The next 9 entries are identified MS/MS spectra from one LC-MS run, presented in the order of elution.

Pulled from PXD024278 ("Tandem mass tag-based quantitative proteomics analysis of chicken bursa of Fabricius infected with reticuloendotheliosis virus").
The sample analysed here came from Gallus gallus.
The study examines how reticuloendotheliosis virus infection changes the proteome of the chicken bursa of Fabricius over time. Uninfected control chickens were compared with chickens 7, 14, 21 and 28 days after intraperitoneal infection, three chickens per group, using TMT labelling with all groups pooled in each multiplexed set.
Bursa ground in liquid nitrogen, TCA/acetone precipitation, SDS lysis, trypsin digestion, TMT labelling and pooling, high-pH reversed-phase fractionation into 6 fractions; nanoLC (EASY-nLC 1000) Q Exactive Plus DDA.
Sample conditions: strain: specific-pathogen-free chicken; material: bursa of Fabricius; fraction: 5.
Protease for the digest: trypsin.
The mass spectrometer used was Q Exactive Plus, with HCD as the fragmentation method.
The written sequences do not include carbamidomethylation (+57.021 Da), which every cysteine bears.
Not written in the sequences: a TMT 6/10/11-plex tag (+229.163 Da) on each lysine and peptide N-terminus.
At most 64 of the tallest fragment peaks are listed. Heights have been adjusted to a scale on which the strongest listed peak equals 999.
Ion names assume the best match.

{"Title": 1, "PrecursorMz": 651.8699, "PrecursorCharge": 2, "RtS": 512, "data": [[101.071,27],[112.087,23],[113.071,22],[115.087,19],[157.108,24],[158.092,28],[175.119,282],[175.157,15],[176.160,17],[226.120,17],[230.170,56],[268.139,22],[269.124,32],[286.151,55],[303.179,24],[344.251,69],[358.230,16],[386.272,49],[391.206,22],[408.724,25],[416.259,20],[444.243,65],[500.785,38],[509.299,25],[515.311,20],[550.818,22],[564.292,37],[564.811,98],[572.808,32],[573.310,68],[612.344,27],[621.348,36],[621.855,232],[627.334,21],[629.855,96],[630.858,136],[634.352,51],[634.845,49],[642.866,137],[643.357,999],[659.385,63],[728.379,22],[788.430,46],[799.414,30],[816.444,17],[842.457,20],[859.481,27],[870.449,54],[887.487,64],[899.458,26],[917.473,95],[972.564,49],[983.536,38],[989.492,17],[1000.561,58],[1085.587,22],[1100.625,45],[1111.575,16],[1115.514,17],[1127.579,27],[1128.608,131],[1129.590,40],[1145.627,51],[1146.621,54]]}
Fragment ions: Imm-Q at 101.071; Imm-R-NH3 at 112.087; y_1-H2O at 157.108; y_1-NH3 at 158.092; y_1 at 175.119; cleaved tag at 230.170; y_2-NH3 at 286.151; y_2 at 303.179; b_1 at 386.272; b_5++ at 408.724; y_3 at 416.259; b_6++ at 444.243; b_7++ at 500.785; b_2 at 515.311; b_8++ at 564.811; b_3-NH3 at 627.334; precursor-H2O++ at 642.866; precursor-NH3++ at 643.357; y_6 at 659.385; b_4-NH3 at 728.379; y_7 at 788.430; b_5-NH3 at 799.414; b_5 at 816.444; a_6 at 859.481; b_6-NH3 at 870.449; b_6 at 887.487; y_8-H2O at 899.458; y_8 at 917.473; a_7 at 972.564; b_7-NH3 at 983.536; b_7 at 1000.561; a_8 at 1100.625; b_8 at 1128.608
Suggested sequence: REETAALQR
Match confidence: almost certain, 99%
Stretches of unproven order: T4-A5

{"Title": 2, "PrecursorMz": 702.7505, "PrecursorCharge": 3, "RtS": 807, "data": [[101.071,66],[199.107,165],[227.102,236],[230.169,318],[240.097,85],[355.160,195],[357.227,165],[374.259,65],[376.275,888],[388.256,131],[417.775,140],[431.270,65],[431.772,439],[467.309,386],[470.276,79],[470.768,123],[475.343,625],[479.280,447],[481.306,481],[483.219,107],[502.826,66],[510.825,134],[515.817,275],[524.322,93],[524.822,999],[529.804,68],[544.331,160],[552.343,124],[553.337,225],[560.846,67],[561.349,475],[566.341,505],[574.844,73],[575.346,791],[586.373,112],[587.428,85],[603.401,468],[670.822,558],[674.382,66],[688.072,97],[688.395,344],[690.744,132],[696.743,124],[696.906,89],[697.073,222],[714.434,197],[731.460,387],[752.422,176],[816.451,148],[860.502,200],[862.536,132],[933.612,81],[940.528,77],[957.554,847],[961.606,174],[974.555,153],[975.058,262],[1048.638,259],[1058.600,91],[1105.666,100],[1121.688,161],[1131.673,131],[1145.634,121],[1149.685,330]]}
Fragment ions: Imm-Q at 101.071; int(TP) at 199.107; int(PE) at 227.102; cleaved tag at 230.169; int(PEQ) at 355.160; y_1 at 376.275; b_3++ at 388.256; b_4++ at 431.772; y_6-H2O++ at 470.276; y_6-NH3++ at 470.768; y_2 at 475.343; y_6++ at 479.280; b_5++ at 481.306; int(PEQQ) at 483.219; b_6-H2O++ at 515.817; b_6++ at 524.822; y_7++ at 529.804; b_7-H2O++ at 566.341; b_7++ at 575.346; y_3-NH3 at 586.373; b_1 at 587.428; y_3 at 603.401; b_9++ at 688.395; precursor-H2O+++ at 696.743; precursor-NH3+++ at 697.073; y_4-NH3 at 714.434; y_4 at 731.460; b_10++ at 752.422; b_11++ at 816.451; y_5 at 860.502; b_4 at 862.536; a_5 at 933.612; y_6-NH3 at 940.528; y_6 at 957.554; b_5 at 961.606; b_6 at 1048.638; y_7 at 1058.600; a_7 at 1121.688; b_7-H2O at 1131.673; y_8 at 1145.634; b_7 at 1149.685
Suggested sequence: KSTSVSTPEQQVK
Match confidence: almost certain, 99%
Protein's organism: Gallus gallus
Stretches of unproven order: S2-T3

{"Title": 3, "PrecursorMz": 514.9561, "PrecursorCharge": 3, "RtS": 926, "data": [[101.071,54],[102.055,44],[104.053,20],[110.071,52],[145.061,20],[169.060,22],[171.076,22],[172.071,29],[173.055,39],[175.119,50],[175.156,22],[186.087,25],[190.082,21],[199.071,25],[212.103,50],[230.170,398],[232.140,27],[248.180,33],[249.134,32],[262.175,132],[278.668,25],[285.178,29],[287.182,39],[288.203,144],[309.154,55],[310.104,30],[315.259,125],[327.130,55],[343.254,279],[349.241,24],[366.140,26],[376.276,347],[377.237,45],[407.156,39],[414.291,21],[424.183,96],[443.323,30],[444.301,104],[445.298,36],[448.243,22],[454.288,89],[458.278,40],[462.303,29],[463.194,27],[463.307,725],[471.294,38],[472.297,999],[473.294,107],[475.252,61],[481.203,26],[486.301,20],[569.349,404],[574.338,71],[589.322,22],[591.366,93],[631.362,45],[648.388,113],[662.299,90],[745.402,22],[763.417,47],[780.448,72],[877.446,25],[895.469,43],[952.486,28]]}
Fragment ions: Imm-Q at 101.071; Imm-E at 102.055; int(DG-CO) at 145.061; int(DG) at 173.055; int(GQ) at 186.087; int(PN) at 212.103; cleaved tag at 230.170; y_3-H2O++ at 287.182; int(PPN) at 309.154; a_1 at 315.259; int(PND) at 327.130; b_1 at 343.254; y_1 at 376.276; int(PPND) at 424.183; a_2 at 444.301; y_2-H2O at 445.298; b_2-H2O at 454.288; y_2 at 463.307; b_2 at 472.297; int(PPNDG) at 481.203; b_3 at 569.349; y_3-NH3 at 574.338; y_3 at 591.366; y_4-NH3 at 631.362; y_4 at 648.388; y_5-H2O at 745.402; y_5 at 763.417; b_5 at 780.448; b_6 at 895.469; b_7 at 952.486
Suggested sequence: IEPPNDGQSK
Match confidence: almost certain, 99%
Stretches of unproven order: P4-N5

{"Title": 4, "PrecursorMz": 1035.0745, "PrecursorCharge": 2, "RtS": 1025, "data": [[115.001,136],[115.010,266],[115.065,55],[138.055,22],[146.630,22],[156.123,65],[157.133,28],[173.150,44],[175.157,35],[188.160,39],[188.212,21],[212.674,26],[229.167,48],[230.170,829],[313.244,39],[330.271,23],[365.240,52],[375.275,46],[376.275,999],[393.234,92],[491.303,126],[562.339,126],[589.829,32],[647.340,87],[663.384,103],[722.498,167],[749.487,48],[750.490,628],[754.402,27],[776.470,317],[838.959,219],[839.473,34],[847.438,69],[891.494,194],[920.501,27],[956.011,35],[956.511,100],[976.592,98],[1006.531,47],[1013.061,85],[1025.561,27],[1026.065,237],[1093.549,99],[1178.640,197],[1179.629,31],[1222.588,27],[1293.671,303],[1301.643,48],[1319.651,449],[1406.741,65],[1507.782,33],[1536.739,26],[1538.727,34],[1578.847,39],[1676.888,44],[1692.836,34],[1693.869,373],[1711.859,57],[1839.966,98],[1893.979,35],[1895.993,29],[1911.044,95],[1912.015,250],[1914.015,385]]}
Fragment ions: cleaved tag at 230.170; a_1 at 365.240; y_1 at 376.275; b_1 at 393.234; y_2 at 491.303; y_3 at 562.339; b_6++ at 589.829; b_7++ at 647.340; y_4 at 663.384; a_2 at 722.498; b_2 at 750.490; b_9++ at 754.402; y_5 at 776.470; y_11++ at 838.959; b_11++ at 847.438; y_6 at 891.494; b_4 at 976.592; y_7 at 1006.531; precursor-H2O++ at 1026.065; y_8 at 1093.549; b_6 at 1178.640; y_9 at 1222.588; b_7 at 1293.671; y_10-H2O at 1301.643; y_10 at 1319.651; b_8 at 1406.741; b_9 at 1507.782; b_10 at 1578.847; y_11 at 1676.888; b_11 at 1693.869
Suggested sequence: YKPESDDLTADK
Match confidence: almost certain, 99%
Protein's organism: Gallus gallus
Stretches of unproven order: none

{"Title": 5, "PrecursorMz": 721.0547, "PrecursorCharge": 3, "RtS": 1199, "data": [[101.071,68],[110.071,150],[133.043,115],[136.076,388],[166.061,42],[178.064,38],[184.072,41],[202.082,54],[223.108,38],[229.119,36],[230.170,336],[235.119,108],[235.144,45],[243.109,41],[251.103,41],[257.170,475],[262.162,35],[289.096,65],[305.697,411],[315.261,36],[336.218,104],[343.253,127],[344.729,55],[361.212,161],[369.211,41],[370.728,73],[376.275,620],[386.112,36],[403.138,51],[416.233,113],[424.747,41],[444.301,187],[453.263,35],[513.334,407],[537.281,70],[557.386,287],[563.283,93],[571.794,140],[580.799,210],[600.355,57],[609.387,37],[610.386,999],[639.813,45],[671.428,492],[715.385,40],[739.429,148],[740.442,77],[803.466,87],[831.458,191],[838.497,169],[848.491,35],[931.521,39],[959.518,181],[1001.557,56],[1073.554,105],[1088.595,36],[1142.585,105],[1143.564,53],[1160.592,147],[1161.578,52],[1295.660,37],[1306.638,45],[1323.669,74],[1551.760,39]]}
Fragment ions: Imm-Q at 101.071; Imm-H at 110.071; Imm-C(cam) at 133.043; Imm-Y at 136.076; int(NS-H2O) at 184.072; int(NS) at 202.082; int(SY-CO) at 223.108; int(VE) at 229.119; cleaved tag at 230.170; int(PH) at 235.119; int(QN) at 243.109; int(SY) at 251.103; y_2++ at 257.170; int(CQ) at 289.096; y_3++ at 305.697; a_1 at 315.261; b_1 at 343.253; y_4-H2O++ at 361.212; y_1 at 376.275; int(NCQ) at 403.138; b_2 at 444.301; y_2 at 513.334; b_3 at 557.386; y_3 at 610.386; b_4 at 671.428; y_4 at 739.429; a_5 at 803.466; b_5 at 831.458; y_5 at 838.497; a_6 at 931.521; b_6 at 959.518; y_6 at 1001.557; b_7 at 1073.554; y_7 at 1088.595; b_8-H2O at 1142.585; b_8-NH3 at 1143.564; b_8 at 1160.592; b_9-NH3 at 1306.638; b_11 at 1551.760
Suggested sequence: LTLNCQNSYVEPHK
Match confidence: almost certain, 99%
Protein's organism: Gallus gallus
Stretches of unproven order: none

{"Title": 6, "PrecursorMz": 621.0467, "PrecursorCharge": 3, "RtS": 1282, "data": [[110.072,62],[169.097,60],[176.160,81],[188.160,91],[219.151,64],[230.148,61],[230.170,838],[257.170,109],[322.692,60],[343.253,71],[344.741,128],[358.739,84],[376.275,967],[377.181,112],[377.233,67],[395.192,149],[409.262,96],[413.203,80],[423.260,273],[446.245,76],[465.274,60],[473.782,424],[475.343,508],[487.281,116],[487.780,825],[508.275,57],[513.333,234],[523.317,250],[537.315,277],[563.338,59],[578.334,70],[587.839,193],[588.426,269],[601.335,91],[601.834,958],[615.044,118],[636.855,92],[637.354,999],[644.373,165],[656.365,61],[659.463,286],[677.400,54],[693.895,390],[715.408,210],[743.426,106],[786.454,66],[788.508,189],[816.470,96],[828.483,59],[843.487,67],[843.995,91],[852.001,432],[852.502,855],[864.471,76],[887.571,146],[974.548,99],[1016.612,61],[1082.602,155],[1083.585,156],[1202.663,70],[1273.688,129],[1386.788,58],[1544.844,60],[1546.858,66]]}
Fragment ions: cleaved tag at 230.170; b_2++ at 358.739; y_1 at 376.275; b_3++ at 423.260; y_2 at 475.343; b_4++ at 487.780; b_5++ at 537.315; y_3 at 588.426; b_6++ at 601.834; precursor-H2O+++ at 615.044; b_7++ at 637.354; y_4 at 659.463; b_8++ at 693.895; b_9++ at 743.426; y_5 at 788.508; b_3-NH3 at 828.483; y_6 at 887.571; b_4 at 974.548; y_7 at 1016.612; b_6 at 1202.663; b_7 at 1273.688; b_8 at 1386.788
Suggested sequence: KEEEVEALVK
Match confidence: almost certain, 99%
Stretches of unproven order: K1-E2

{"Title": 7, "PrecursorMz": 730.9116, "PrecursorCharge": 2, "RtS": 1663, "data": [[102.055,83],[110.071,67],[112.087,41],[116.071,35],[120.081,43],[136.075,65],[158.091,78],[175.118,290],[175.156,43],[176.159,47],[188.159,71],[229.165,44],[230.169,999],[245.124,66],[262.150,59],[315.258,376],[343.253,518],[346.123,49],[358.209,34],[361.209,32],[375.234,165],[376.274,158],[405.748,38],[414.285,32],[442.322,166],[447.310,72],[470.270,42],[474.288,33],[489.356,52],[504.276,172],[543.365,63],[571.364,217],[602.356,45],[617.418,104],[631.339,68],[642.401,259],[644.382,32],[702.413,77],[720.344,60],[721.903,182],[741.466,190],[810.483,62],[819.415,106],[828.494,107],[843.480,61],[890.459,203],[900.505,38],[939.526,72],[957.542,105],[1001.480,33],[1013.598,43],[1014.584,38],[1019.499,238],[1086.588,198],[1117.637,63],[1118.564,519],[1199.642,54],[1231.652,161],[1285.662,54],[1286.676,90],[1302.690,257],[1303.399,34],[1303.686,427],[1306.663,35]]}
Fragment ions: Imm-E at 102.055; Imm-R-NH3 at 112.087; y_1-NH3 at 158.091; y_1 at 175.118; cleaved tag at 230.169; y_2-NH3 at 245.124; y_2 at 262.150; a_1 at 315.258; b_1 at 343.253; int(SEE) at 346.123; y_3-NH3 at 358.209; y_3 at 375.234; b_2 at 442.322; y_4 at 504.276; a_3 at 543.365; b_3 at 571.364; b_4 at 642.401; y_6 at 720.344; precursor-H2O++ at 721.903; b_5 at 741.466; b_6-H2O at 810.483; y_7 at 819.415; b_6 at 828.494; y_8 at 890.459; b_7-H2O at 939.526; b_7 at 957.542; y_9-H2O at 1001.480; y_9 at 1019.499; b_8 at 1086.588; y_10 at 1118.564
Suggested sequence: IVEAVSEELSR
Match confidence: almost certain, 99%
Protein's organism: Gallus gallus
Stretches of unproven order: none

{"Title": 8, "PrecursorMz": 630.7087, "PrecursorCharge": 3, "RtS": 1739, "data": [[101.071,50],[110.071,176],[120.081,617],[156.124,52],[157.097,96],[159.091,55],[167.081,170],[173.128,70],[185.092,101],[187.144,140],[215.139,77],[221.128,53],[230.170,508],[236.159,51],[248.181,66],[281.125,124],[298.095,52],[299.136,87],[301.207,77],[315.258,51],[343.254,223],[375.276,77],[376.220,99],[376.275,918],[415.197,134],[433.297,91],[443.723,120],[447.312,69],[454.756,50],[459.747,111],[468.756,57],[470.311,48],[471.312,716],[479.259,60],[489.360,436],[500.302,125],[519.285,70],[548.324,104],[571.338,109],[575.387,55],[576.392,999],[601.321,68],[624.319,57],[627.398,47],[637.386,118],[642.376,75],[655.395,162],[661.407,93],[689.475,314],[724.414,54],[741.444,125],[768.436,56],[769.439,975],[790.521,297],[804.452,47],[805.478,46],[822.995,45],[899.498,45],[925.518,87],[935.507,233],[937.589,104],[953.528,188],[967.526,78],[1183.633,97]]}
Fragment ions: Imm-Q at 101.071; Imm-F at 120.081; int(PS-CO) at 157.097; int(PS-H2O) at 167.081; int(PS) at 185.092; int(TL-CO) at 187.144; int(TL) at 215.139; cleaved tag at 230.170; int(PSN-H2O) at 281.125; int(PSN) at 299.136; a_1 at 315.258; b_1 at 343.254; y_1 at 376.275; b_2 at 471.312; y_2 at 489.360; y_3 at 576.392; a_4 at 627.398; b_4-H2O at 637.386; b_4 at 655.395; y_4 at 689.475; a_5 at 741.444; b_5 at 769.439; y_5 at 790.521; b_7-H2O at 935.507; y_6 at 937.589; b_7 at 953.528; b_9-H2O at 1183.633
Suggested sequence: IQPSNPSFTLSLK
Match confidence: almost certain, 99%
Protein's organism: Gallus gallus
Stretches of unproven order: P3-S4, P6-S7

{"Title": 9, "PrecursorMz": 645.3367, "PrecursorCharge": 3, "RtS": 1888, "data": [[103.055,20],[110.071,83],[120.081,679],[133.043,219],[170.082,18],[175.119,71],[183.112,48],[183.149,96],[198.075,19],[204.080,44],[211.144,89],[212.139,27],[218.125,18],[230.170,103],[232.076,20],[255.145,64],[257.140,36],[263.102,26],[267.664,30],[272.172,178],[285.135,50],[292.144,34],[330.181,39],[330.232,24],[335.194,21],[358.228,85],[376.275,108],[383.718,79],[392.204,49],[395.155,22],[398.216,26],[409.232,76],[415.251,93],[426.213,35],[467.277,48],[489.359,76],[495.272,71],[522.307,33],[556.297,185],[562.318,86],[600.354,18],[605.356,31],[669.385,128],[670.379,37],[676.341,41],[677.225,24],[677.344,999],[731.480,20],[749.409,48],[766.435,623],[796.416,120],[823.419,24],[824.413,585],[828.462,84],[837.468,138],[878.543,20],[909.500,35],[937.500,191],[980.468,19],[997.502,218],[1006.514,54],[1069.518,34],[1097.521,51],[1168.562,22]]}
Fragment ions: Imm-H at 110.071; Imm-F at 120.081; Imm-C(cam) at 133.043; y_1 at 175.119; int(PL-CO) at 183.149; int(CA-CO) at 204.080; int(PL) at 211.144; cleaved tag at 230.170; int(CA) at 232.076; y_2-NH3 at 255.145; int(FH-CO) at 257.140; int(FD) at 263.102; y_2 at 272.172; int(FH) at 285.135; a_1 at 330.232; y_5++ at 335.194; b_1 at 358.228; y_6++ at 383.718; y_3-NH3 at 392.204; b_2-NH3 at 398.216; y_3 at 409.232; b_2 at 415.251; int(PLFH) at 495.272; y_4 at 556.297; b_3 at 562.318; y_5 at 669.385; b_4 at 677.344; y_6-NH3 at 749.409; y_6 at 766.435; a_5 at 796.416; b_5 at 824.413; y_7 at 837.468; a_6 at 909.500; b_6 at 937.500; y_8-NH3 at 980.468; y_8 at 997.502; b_7 at 1097.521; b_8 at 1168.562
Suggested sequence: QGFDFLCAPLFHPR
Match confidence: almost certain, 99%
Stretches of unproven order: none